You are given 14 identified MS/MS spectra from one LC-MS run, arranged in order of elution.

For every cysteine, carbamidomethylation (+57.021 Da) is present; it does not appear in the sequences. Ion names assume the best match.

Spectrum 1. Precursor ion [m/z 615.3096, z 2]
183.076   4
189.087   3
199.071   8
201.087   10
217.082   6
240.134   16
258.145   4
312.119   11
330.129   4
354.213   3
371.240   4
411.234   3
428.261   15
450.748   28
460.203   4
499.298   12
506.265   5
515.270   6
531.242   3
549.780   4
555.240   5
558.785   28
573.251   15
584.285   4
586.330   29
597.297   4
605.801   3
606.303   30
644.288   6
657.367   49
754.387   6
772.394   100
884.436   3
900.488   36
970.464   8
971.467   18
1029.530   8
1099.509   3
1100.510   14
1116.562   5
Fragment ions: y3+ (371.240), y4+ (428.261), y5+ (499.298), y6+ (586.330), y7+ (657.367), y8+ (772.394), y9+ (900.488), y9++ (450.748), y10+ (1029.530), y10++ (515.270), y11+ (1116.562), y11++ (558.785), b2+ (201.087), b3+ (330.129), b5+ (573.251), b6+ (644.288), y3-NH3+ (354.213), y4-NH3+ (411.234), y8-H2O+ (754.387), y10-H2O++ (506.265), y11-H2O++ (549.780), b2-H2O+ (183.076), b3-H2O+ (312.119), b5-H2O+ (555.240), precursor-H2O++ (606.303), internal SE-CO (189.087), internal SE-H2O (199.071), internal SE (217.082), internal EK-H2O (240.134), internal EK (258.145), internal SEKD (460.203)
Candidates, best first:
1. (ac)-ASEKDASAGPVR: 0.99
Modified residues: acetylation on the N-terminus; Mass error: -0.1 ppm; Explained intensity: 88%; Neutral mass: 1228.605 Da

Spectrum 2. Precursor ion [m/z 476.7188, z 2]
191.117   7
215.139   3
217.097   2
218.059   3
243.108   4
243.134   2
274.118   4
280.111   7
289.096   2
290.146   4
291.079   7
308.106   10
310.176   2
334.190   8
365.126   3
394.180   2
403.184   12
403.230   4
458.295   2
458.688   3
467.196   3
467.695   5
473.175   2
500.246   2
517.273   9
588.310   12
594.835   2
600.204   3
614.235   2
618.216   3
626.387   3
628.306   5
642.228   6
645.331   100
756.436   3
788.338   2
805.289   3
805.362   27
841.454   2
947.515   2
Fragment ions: y2+ (290.146), y3+ (403.230), y4+ (517.273), y5+ (588.310), y6+ (645.331), y7+ (805.362), y7++ (403.184), b2+ (308.106), b3+ (365.126), y4-NH3+ (500.246), y6-NH3+ (628.306), y7-NH3+ (788.338), y7-H2O++ (394.180), a2+ (280.111), internal CG (218.059), internal GAN (243.108), internal CGA (289.096)
Candidates, best first:
1. FCGANLDR: 0.99
Modified residues: only the fixed ones; Mass error: -0.2 ppm; Explained intensity: 72%; Neutral mass: 951.423 Da

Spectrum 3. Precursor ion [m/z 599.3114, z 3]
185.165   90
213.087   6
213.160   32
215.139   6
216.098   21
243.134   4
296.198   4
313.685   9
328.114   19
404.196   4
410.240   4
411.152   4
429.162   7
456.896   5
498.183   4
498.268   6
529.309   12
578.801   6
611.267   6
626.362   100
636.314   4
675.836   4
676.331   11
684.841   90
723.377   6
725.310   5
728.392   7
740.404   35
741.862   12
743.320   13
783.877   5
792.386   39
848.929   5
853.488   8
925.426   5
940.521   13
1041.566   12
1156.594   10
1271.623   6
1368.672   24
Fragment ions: y4+ (529.309), y5+ (626.362), y5++ (313.685), y6+ (740.404), y7+ (853.488), y8+ (940.521), y9+ (1041.566), y10+ (1156.594), y10++ (578.801), y11+ (1271.623), y11++ (636.314), y12+ (1368.672), y12++ (684.841), y13++ (741.862), y14++ (792.386), y15++ (848.929), b2+ (213.160), y6-NH3+ (723.377), y12-H2O++ (675.836), y12-NH3++ (676.331), y14-NH3++ (783.877), b3-H2O+ (296.198), b4-H2O+ (410.240), b9-H2O+ (925.426), a2+ (185.165), internal PD (213.087), internal IT (215.139), internal TN (216.098), internal PDD (328.114), internal PDDT (429.162)
Candidates, best first:
1. VITNPDDTSLNPPREK: 0.99
Modified residues: none; Mass error: +0.7 ppm; Explained intensity: 91%; Neutral mass: 1794.912 Da

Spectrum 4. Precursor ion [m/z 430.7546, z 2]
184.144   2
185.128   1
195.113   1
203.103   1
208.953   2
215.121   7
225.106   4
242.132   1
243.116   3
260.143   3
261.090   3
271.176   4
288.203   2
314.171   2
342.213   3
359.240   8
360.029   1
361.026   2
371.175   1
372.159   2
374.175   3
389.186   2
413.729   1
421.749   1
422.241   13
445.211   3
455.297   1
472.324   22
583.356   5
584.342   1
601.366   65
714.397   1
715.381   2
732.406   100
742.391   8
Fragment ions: y2+ (288.203), y3+ (359.240), y4+ (472.324), y5+ (601.366), y6+ (732.406), b2+ (260.143), b3+ (389.186), y2-NH3+ (271.176), y3-NH3+ (342.213), y4-NH3+ (455.297), y5-H2O+ (583.356), y5-NH3+ (584.342), y6-H2O+ (714.397), y6-NH3+ (715.381), b2-H2O+ (242.132), b2-NH3+ (243.116), b3-H2O+ (371.175), b3-NH3+ (372.159), precursor-H2O++ (421.749), precursor-NH3++ (422.241), internal LA (185.128), internal ME (261.090), internal ELA (314.171), internal MEL (374.175), internal MELA (445.211)
Candidates, best first:
1. KMELALR: 0.99
Modified residues: none; Mass error: -0.4 ppm; Explained intensity: 90%; Neutral mass: 859.495 Da

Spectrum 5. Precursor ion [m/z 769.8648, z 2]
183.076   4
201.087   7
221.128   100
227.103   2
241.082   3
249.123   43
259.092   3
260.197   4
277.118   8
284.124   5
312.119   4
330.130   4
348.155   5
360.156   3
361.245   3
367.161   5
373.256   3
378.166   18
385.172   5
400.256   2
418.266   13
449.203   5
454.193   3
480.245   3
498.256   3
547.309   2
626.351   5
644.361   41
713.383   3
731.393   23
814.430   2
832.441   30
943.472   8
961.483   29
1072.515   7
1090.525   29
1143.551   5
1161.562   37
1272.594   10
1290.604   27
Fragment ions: y2+ (260.197), y3+ (361.245), y4+ (418.266), y5+ (547.309), y6+ (644.361), y7+ (731.393), y8+ (832.441), y9+ (961.483), y10+ (1090.525), y11+ (1161.562), y12+ (1290.604), b2+ (249.123), b3+ (378.166), b4+ (449.203), y4-H2O+ (400.256), y6-H2O+ (626.351), y7-H2O+ (713.383), y8-H2O+ (814.430), y9-H2O+ (943.472), y10-H2O+ (1072.515), y11-H2O+ (1143.551), y12-H2O+ (1272.594), b3-H2O+ (360.156), a2+ (221.128), internal EA-H2O (183.076), internal EA (201.087), internal PE (227.103), internal EE-H2O (241.082), internal EE (259.092), internal FE (277.118), internal PEG (284.124), internal EAE-H2O (312.119), internal EAE (330.130), internal FEA (348.155), internal PEGT (385.172), internal PEGTI (498.256)
Candidates, best first:
1. TFEAEETSPEGTIK: 0.99
Modified residues: none; Mass error: +0.2 ppm; Explained intensity: 97%; Neutral mass: 1537.715 Da

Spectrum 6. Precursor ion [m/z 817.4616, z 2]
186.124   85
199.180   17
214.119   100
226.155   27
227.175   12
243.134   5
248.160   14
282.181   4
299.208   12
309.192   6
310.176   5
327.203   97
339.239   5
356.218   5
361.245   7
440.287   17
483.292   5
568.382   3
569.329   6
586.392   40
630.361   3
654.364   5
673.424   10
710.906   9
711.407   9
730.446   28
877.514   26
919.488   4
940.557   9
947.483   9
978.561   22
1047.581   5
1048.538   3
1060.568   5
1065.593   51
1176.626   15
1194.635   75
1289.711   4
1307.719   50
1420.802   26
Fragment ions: y2+ (248.160), y3+ (361.245), y5+ (586.392), y6+ (673.424), y7+ (730.446), y8+ (877.514), y9+ (978.561), y10+ (1065.593), y11+ (1194.635), y12+ (1307.719), y12++ (654.364), y13+ (1420.802), y13++ (710.906), b2+ (214.119), b3+ (327.203), b4+ (440.287), b5+ (569.329), b10+ (1048.538), y5-H2O+ (568.382), y10-H2O+ (1047.581), y11-H2O+ (1176.626), y12-H2O+ (1289.711), b3-H2O+ (309.192), b3-NH3+ (310.176), a2+ (186.124), a3+ (299.208), internal LI-CO (199.180), internal PK (226.155), internal LI (227.175), internal IE (243.134), internal PKI (339.239), internal LIE (356.218), y13++ iso1 (711.407)
Candidates, best first:
1. NVLIESTFGSPKITK: 0.99
Modified residues: none; Mass error: -0.0 ppm; Explained intensity: 95%; Neutral mass: 1632.909 Da

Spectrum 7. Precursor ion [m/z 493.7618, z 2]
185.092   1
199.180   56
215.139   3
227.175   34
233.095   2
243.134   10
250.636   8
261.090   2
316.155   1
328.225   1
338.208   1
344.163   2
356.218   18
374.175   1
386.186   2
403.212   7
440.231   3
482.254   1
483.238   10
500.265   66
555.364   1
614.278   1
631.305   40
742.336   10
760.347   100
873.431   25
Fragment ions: y3+ (403.212), y4+ (500.265), y4++ (250.636), y5+ (631.305), y5++ (316.155), y6+ (760.347), y7+ (873.431), b2+ (227.175), b3+ (356.218), y3-NH3+ (386.186), y4-H2O+ (482.254), y4-NH3+ (483.238), y5-NH3+ (614.278), y6-H2O+ (742.336), b3-H2O+ (338.208), a2+ (199.180), a3+ (328.225), internal LE-CO (215.139), internal EM-CO (233.095), internal LE (243.134), internal EM (261.090), internal LEM (374.175)
Candidates, best first:
1. ILEMPPMR: 0.99
Modified residues: none; Mass error: +0.2 ppm; Explained intensity: 98%; Neutral mass: 985.509 Da

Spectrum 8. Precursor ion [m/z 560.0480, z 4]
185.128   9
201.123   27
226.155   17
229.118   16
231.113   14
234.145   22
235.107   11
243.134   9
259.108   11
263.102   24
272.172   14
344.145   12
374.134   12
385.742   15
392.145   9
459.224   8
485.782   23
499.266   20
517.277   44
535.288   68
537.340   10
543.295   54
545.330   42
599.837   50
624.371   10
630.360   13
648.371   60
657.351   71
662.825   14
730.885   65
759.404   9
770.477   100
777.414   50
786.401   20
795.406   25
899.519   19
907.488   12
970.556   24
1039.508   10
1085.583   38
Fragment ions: y2+ (234.145), y5+ (545.330), y7+ (770.477), y7++ (385.742), y8+ (899.519), y9+ (970.556), y9++ (485.782), y10+ (1085.583), y10++ (543.295), y11++ (599.837), y12++ (657.351), y13++ (730.885), y14++ (795.406), b5+ (535.288), b6+ (648.371), b7+ (777.414), b9+ (1039.508), y14-H2O++ (786.401), b5-H2O+ (517.277), b6-H2O+ (630.360), b7-H2O+ (759.404), internal LS (201.123), internal PK (226.155), internal DI (229.118), internal FS (235.107), internal LE (243.134), internal FD (263.102), internal DID (344.145), internal EFD-H2O (374.134), internal EFD (392.145), internal PKPTL (537.340), internal PKPTLS (624.371)
Candidates, best first:
1. KAFSTLEFDIDAEPKPTLSK: 0.99
Modified residues: none; Mass error: +0.1 ppm; Explained intensity: 91%; Neutral mass: 2236.163 Da

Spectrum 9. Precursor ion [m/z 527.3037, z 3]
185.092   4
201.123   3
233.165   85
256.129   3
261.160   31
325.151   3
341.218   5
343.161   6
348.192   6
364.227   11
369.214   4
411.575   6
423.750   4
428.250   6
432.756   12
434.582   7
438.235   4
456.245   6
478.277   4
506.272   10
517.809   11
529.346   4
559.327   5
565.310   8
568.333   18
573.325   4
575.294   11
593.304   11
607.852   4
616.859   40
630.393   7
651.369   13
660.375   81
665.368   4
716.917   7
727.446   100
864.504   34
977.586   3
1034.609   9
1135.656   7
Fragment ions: y4+ (529.346), y5+ (630.393), y6+ (727.446), y6++ (364.227), y7+ (864.504), y7++ (432.756), y8+ (977.586), y9+ (1034.609), y9++ (517.809), y10+ (1135.656), y10++ (568.333), y11++ (616.859), y11+++ (411.575), y12++ (660.375), y13++ (716.917), y13+++ (478.277), b2+ (261.160), b3+ (348.192), y7-H2O++ (423.750), y10-H2O++ (559.327), y11-H2O++ (607.852), y12-H2O++ (651.369), a2+ (233.165), internal SP (185.092), internal LS (201.123), internal PTG (256.129), internal SPTG (343.161), internal PTGL (369.214), internal PTGLH (506.272)
Candidates, best first:
1. FLSPTGLHPTLQLR: 0.99
Modified residues: none; Mass error: +0.7 ppm; Explained intensity: 88%; Neutral mass: 1578.889 Da

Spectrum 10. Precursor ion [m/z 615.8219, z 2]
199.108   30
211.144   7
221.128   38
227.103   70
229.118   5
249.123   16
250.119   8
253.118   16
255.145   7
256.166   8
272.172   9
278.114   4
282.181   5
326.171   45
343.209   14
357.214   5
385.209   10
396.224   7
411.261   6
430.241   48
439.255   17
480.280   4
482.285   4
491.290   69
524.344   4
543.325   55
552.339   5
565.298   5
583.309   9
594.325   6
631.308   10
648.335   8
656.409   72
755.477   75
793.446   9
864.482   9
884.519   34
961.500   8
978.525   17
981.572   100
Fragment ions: y2+ (253.118), y6+ (648.335), b3+ (256.166), b4+ (385.209), b6+ (583.309), b8+ (793.446), b9+ (864.482), b10+ (978.525), y6-NH3+ (631.308), b6-H2O+ (565.298), b10-NH3+ (961.500), a4+ (357.214)
Candidates, best first:
1. VGVEPTPLANYA: 0.90
Modified residues: none; Mass error: +0.0 ppm; Explained intensity: 13%; Neutral mass: 1229.629 Da

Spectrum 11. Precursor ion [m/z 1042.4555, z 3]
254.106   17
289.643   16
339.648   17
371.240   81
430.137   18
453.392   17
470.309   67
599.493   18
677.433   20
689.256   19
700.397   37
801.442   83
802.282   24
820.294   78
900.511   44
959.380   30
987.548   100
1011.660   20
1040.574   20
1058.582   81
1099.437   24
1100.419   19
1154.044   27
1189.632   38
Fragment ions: y3+ (371.240), y4+ (470.309), y6+ (700.397), y7+ (801.442), y8+ (900.511), y9+ (987.548), y10+ (1058.582), y11+ (1189.632), b6+ (689.256), b7+ (820.294), y10-H2O+ (1040.574), b7-H2O+ (802.282), internal PGCD (430.137)
Candidates, best first:
1. ELDCGNMPGCDLASEESAMASVTTEVPVR: 0.90
Modified residues: only the fixed ones; Mass error: -0.3 ppm; Explained intensity: 75%; Neutral mass: 3124.345 Da

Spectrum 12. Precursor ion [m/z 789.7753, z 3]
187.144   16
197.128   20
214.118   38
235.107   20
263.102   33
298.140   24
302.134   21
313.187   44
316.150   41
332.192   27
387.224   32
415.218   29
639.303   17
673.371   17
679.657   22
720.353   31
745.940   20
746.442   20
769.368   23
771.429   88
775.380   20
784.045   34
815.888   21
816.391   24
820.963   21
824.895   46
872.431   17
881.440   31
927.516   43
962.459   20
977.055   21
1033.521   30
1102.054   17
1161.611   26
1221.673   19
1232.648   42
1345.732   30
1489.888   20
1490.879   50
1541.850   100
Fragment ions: y9+ (1033.521), y10+ (1161.611), y11+ (1232.648), y12+ (1345.732), y12++ (673.371), y14+ (1541.850), y14++ (771.429), y15++ (820.963), y17++ (927.516), y18++ (977.055), b3+ (316.150), b4+ (415.218), b3-H2O+ (298.140), a4+ (387.224), internal VP (197.128), internal VN (214.118), internal SDV (302.134), internal VVN (313.187)
Candidates, best first:
1. LSDVVNVVPVIAKADSLTLEER: 0.90
Modified residues: none; Mass error: -0.7 ppm; Explained intensity: 55%; Neutral mass: 2366.304 Da

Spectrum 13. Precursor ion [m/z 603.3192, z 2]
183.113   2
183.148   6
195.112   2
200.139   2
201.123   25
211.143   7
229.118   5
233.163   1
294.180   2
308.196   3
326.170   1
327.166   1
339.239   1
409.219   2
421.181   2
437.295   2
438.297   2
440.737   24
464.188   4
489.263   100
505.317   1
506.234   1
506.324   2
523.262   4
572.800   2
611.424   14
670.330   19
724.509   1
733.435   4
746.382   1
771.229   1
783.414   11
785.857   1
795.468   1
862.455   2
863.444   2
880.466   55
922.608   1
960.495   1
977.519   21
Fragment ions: y3+ (409.219), y4+ (523.262), y5+ (670.330), y6+ (783.414), y7+ (880.466), y7++ (440.737), y8+ (977.519), y8++ (489.263), b2+ (229.118), b3+ (326.170), y4-NH3+ (506.234), y7-H2O+ (862.455), y7-NH3+ (863.444), y8-NH3+ (960.495), a2+ (201.123), internal LP-CO (183.148), internal PP (195.112), internal LP (211.143), internal LPP (308.196)
Candidates, best first:
1. DLPPLFNFSR: 0.99
Modified residues: none; Mass error: -0.2 ppm; Explained intensity: 85%; Neutral mass: 1204.624 Da

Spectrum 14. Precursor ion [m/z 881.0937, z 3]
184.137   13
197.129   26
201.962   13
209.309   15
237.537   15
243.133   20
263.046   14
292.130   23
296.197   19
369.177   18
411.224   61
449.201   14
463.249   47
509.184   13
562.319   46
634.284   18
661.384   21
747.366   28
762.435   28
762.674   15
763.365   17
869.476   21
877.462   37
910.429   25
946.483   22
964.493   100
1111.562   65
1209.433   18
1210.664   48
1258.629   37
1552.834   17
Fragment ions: y5+ (463.249), y6+ (562.319), y7+ (661.384), y8+ (762.435), y9+ (877.462), y10+ (964.493), y11+ (1111.562), y12+ (1258.629), b2+ (292.130), b5+ (634.284), b6+ (747.366), b7+ (910.429), y10-H2O+ (946.483), internal EL (243.133), internal YGLD (449.201)
Candidates, best first:
1. YQNVELYGLDTSFFSDTVVSAGTK: 0.99
Modified residues: none; Mass error: -0.1 ppm; Explained intensity: 61%; Neutral mass: 2640.259 Da

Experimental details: Origin (species): Thermochaetoides thermophila. Sample conditions: material: purified mitochondrial complex I. Protease: trypsin. Note that the data were acquired on Orbitrap Fusion Lumos with HCD fragmentation.